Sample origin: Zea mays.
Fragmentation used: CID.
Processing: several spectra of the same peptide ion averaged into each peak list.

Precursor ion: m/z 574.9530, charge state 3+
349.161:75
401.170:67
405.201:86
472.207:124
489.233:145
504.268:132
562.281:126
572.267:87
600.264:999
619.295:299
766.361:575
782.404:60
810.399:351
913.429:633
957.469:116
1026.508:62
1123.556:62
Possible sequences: {"REDAQPLFFDVTER": "very strong"}
Modified residues: none
Monoisotopic mass: 1721.8373 Da
Identified fragments: 349.161: b6++, 401.170: b3, 405.201: y3, 472.207: b4, 504.268: y4, 562.281: y9++, 572.267: a5, 600.264: b5, 619.295: y5, 766.361: y6, 782.404: a7, 810.399: b7, 913.429: y7, 957.469: b8, 1026.508: y8, 1123.556: y9